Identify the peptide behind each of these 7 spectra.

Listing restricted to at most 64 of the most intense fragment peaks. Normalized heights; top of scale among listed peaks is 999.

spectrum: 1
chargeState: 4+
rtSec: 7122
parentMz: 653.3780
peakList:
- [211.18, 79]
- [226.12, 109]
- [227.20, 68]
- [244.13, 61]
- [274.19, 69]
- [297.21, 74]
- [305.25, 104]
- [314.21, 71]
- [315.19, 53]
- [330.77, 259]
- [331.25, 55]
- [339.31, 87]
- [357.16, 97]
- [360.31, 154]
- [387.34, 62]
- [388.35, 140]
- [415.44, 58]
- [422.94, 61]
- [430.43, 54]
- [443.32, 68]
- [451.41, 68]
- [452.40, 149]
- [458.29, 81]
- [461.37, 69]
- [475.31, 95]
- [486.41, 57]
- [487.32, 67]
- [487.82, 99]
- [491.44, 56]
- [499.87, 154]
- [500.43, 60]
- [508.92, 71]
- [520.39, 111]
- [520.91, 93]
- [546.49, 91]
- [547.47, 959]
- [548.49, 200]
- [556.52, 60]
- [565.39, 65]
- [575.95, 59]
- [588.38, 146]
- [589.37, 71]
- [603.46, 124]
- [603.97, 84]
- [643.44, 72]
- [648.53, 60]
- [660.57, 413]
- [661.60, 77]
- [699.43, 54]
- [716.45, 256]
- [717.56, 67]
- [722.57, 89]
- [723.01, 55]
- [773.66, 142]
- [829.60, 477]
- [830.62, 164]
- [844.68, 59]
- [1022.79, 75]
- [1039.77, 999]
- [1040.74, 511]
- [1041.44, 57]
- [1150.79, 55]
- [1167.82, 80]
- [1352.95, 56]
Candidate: NK[TMTpro]IIAATIENAQPILQIDNAR
Reliability: 99%
Other possibilities: n/a
Explained intensity: 69% | Protein match: Keratin, type I cytoskeletal 16 (KRT16, P08779) | Taxon: Homo sapiens
Identified fragments: b2²⁺ at 274.19 | b3²⁺ at 330.77 | y3 at 360.31 | b4²⁺ at 387.34 | y7²⁺ at 415.44 | b5²⁺ at 422.94 | y4-NH3 or b6²⁺ at 458.29 | y4 at 475.31 | b7²⁺ at 508.92 | y9²⁺ at 520.39 | b2 at 547.47 | b2+i at 548.49 | b8²⁺ at 565.39 | y5 at 588.38 | y5+i at 589.37 | b3-NH3 at 643.44 | b3 at 660.57 | b3+i at 661.60 | y6-NH3 at 699.43 | y6 at 716.45 | y6+i at 717.56 | b11²⁺ at 722.57 | b4 at 773.66 | y7 at 829.60 | y7+i at 830.62 | b5 at 844.68 | y9 at 1039.77 | y9+i at 1040.74 | y10 at 1167.82 | y12 at 1352.95

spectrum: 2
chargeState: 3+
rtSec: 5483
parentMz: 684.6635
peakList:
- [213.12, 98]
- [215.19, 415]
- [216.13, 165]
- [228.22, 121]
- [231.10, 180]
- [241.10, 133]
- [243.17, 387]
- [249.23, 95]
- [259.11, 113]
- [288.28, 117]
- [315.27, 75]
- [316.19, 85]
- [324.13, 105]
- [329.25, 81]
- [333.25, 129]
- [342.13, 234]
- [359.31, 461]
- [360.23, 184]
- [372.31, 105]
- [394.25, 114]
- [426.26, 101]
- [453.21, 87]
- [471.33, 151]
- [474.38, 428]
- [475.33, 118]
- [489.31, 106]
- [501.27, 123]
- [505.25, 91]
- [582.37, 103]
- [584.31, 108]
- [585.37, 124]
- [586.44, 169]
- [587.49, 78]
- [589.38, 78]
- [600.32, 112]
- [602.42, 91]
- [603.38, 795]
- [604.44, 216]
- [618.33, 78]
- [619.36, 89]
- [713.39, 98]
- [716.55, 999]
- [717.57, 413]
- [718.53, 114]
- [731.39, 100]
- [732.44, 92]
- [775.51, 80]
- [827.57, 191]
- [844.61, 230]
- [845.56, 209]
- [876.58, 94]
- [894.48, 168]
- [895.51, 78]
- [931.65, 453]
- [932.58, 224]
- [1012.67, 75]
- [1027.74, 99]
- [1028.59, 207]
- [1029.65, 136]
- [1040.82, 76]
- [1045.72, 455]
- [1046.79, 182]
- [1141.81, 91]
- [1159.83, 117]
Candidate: LEEETEYLNSQLEDAIR
Reliability: 99%
Other possibilities: n/a
Explained intensity: 63% | Protein match: Protein bicaudal D homolog 2 (BICD2, Q8TD16) | Taxon: Homo sapiens
Identified fragments: a2 at 215.19 | b2 at 243.17 | y2 at 288.28 | y3 at 359.31 | b3 at 372.31 | y4 at 474.38 | y4+i at 475.33 | b4 at 501.27 | b5-H2O at 584.31 | y5-H2O or b5-NH3 at 585.37 | y5-NH3 at 586.44 | y5-NH3+i at 587.49 | b5 at 602.42 | y5 at 603.38 | y5+i at 604.44 | b6-H2O at 713.39 | y6 at 716.55 | y6+i at 717.57 | b6 at 731.39 | y7-NH3 at 827.57 | y7 at 844.61 | b7 at 894.48 | b7+i at 895.51 | y8 at 931.65 | y8+i at 932.58 | y9 at 1045.72 | y9+i at 1046.79

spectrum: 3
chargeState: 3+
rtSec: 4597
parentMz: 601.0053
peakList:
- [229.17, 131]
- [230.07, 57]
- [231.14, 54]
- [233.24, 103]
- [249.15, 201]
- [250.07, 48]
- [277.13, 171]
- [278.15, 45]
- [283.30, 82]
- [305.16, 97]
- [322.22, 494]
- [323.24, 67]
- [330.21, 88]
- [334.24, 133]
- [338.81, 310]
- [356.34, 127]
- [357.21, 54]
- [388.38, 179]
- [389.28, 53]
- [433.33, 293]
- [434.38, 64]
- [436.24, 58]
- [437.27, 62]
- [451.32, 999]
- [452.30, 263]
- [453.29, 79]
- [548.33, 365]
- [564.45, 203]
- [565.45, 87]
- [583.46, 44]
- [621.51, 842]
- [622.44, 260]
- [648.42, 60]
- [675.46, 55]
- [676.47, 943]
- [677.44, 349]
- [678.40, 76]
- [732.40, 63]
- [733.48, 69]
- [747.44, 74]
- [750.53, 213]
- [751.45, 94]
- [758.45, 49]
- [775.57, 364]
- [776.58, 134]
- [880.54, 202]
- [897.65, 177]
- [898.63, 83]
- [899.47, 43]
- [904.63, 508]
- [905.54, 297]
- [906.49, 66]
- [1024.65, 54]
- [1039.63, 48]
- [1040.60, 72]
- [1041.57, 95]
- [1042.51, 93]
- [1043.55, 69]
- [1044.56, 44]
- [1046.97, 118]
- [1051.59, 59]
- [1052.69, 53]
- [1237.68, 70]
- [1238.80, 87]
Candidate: [TMTpro]-QN[Deamidated]QVEFEGLK[TMTpro]
Reliability: 95%
Other possibilities: n/a
Explained intensity: 69% | Protein match: Protein bicaudal D homolog 2 (BICD2, Q8TD16) | Taxon: Homo sapiens
Identified fragments: b3²⁺ at 338.81 | b4²⁺ at 388.38 | b1 at 433.33 | y1 at 451.32 | y1+i at 452.30 | b2 at 548.33 | y2 at 564.45 | y2+i at 565.45 | y3 at 621.51 | y3+i at 622.44 | a3 at 648.42 | b3 at 676.47 | b3+i at 677.44 | y4-NH3 at 733.48 | y4 at 750.53 | y4+i at 751.45 | b4-NH3 at 758.45 | b4 at 775.57 | b4+i at 776.58 | y5-NH3 at 880.54 | y5 at 897.65 | y5+i at 898.63 | b5 at 904.63 | b5+i at 905.54 | b6 at 1051.59 | b8 at 1237.68

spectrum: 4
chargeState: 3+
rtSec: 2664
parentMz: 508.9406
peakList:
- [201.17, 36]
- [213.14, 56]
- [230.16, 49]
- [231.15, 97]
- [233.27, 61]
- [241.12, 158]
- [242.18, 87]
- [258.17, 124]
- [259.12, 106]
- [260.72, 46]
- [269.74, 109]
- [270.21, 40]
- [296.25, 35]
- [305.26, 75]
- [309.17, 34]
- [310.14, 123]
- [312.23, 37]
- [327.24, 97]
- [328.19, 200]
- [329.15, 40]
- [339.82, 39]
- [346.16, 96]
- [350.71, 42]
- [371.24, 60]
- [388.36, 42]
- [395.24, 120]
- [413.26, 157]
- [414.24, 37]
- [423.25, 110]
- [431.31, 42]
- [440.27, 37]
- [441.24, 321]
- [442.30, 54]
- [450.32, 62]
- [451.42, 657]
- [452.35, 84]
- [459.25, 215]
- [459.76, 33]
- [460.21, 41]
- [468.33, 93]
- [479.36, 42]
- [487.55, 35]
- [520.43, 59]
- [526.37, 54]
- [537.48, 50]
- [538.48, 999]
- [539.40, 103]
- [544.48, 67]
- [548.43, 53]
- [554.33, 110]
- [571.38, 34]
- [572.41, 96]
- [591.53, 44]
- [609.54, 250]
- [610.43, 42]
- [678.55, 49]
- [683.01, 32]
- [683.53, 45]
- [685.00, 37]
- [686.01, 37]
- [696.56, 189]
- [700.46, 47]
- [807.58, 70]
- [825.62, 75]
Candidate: EESLIQESASK[TMTpro]
Reliability: 99%
Other possibilities: n/a
Explained intensity: 64% | Protein match: Protein bicaudal D homolog 2 (BICD2, Q8TD16) | Taxon: Homo sapiens
Identified fragments: a2 at 231.15 | b2-H2O at 241.12 | y2²⁺ at 269.74 | b3-H2O at 328.19 | b3 at 346.16 | y5²⁺ at 413.26 | b4-H2O at 441.24 | b4-H2O+i at 442.30 | y1 at 451.42 | y1+i at 452.35 | b4 at 459.25 | y6-H2O²⁺ at 468.33 | y2-H2O at 520.43 | y2 at 538.48 | y2+i at 539.40 | b5 at 572.41 | y3-H2O at 591.53 | y3 at 609.54 | y3+i at 610.43 | y4-H2O at 678.55 | y4 at 696.56 | b6 at 700.46 | y5 at 825.62

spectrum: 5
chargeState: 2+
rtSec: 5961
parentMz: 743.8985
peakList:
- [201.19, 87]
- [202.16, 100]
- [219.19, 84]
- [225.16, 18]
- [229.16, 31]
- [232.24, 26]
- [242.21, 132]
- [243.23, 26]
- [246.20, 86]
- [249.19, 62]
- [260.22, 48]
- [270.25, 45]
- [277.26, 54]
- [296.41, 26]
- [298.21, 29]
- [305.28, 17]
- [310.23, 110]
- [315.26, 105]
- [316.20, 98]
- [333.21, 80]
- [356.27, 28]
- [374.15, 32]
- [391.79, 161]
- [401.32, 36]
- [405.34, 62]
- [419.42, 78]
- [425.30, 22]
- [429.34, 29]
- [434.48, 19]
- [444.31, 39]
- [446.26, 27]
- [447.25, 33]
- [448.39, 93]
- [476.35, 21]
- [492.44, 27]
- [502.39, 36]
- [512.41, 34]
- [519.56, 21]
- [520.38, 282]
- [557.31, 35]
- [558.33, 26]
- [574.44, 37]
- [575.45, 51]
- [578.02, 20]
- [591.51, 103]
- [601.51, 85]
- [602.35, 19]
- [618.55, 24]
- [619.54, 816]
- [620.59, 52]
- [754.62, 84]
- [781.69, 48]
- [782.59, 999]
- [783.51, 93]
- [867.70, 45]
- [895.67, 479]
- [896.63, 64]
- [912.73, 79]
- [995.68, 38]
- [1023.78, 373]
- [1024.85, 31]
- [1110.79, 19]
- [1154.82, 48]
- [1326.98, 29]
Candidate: [TMTpro]-NSLYLQMNSL
Reliability: 99%
Other possibilities: n/a
Explained intensity: 64% | Termini: one end was not made by the enzyme
Identified fragments: y2-H2O at 201.19 | y2 at 219.19 | y3-H2O at 315.26 | y3 at 333.21 | b1 at 419.42 | y4-H2O at 446.26 | y4-NH3 at 447.25 | y5-H2O at 574.44 | y5-NH3 at 575.45 | a3 at 591.51 | b3-H2O at 601.51 | b3 at 619.54 | b3+i at 620.59 | a4 at 754.62 | b4 at 782.59 | b4+i at 783.51 | a5 at 867.70 | b5 at 895.67 | b5+i at 896.63 | a6 at 995.68 | b6 at 1023.78 | b6+i at 1024.85 | b7 at 1154.82

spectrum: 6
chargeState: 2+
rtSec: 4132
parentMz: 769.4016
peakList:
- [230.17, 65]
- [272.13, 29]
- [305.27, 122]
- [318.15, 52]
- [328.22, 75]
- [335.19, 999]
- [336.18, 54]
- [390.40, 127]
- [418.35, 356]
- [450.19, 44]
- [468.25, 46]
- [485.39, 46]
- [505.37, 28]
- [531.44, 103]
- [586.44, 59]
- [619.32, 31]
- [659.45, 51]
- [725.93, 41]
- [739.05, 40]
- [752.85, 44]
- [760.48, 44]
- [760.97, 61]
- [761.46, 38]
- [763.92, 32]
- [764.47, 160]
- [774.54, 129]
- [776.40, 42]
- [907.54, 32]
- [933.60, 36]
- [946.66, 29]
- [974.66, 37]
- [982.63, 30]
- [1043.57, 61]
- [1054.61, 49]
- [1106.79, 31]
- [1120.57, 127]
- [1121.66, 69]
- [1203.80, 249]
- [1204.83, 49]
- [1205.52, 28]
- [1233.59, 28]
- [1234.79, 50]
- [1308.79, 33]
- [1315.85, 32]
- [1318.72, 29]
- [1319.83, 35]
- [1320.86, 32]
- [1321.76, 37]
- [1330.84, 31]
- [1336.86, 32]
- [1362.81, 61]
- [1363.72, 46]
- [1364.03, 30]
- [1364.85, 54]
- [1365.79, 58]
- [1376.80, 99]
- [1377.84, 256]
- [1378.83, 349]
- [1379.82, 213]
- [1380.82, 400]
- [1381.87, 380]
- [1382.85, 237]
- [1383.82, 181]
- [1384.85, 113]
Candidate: [TMTpro]-ILQDSLGGN[Deamidated]C[Carbamidomethyl]R
Reliability: 99%
Other possibilities: n/a
Explained intensity: 41%
Identified fragments: y2-NH3 at 318.15 | y2 at 335.19 | a1 at 390.40 | b1 at 418.35 | y3 at 450.19 | b2 at 531.44 | b3 at 659.45 | prec-H2O²⁺ at 760.48 | y7 at 764.47 | b4 at 774.54 | a6 at 946.66 | b6 at 974.66 | y10 at 1120.57 | y10+i at 1121.66 | b9 at 1203.80 | b9+i at 1204.83 | b10 at 1363.72

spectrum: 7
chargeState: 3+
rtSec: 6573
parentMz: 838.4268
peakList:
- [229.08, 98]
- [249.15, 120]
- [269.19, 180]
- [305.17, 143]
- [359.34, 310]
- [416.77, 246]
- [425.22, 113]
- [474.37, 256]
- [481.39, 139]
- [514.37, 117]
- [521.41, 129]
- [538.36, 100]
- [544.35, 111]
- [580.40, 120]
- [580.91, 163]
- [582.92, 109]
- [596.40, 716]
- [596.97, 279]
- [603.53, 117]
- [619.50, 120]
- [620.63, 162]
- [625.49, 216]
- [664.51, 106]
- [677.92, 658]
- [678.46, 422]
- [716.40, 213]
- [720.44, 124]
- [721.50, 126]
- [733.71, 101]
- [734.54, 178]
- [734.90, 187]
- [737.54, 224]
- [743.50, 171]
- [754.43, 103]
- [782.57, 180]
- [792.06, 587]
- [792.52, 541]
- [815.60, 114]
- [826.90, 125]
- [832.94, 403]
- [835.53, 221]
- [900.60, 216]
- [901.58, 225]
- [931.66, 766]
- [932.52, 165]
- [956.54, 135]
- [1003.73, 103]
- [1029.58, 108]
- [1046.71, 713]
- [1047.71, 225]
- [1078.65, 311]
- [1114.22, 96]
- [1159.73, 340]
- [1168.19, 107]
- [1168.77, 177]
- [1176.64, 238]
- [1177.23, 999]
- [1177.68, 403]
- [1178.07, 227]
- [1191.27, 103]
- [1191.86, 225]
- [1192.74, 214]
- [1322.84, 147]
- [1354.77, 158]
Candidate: [TMTpro]-RLEEETEYLN[Deamidated]SQLEDAIR
Reliability: 98%
Other possibilities: n/a
Explained intensity: 43% | Protein match: Protein bicaudal D homolog 2 (BICD2, Q8TD16) | Taxon: Homo sapiens
Identified fragments: y3 at 359.34 | y4 at 474.37 | b5²⁺ at 481.39 | y10²⁺ at 580.40 | b7²⁺ at 596.40 | y5 at 603.53 | b8²⁺ at 677.92 | y6 at 716.40 | b9²⁺ at 734.54 | b10²⁺ at 792.06 | b4-NH3 at 815.60 | b11²⁺ at 835.53 | y8 at 931.66 | y8+i at 932.52 | y9 at 1046.71 | y9+i at 1047.71 | y10 at 1159.73 | b7 at 1191.86 | b7+i at 1192.74 | y11 at 1322.84 | b8 at 1354.77

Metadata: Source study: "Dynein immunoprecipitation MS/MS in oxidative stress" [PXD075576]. Organism of origin: Homo sapiens. Digestion was done with trypsin. Fragmentation by HCD; spectra measured on Orbitrap Eclipse. Fragment tolerance: 0.5 m/z.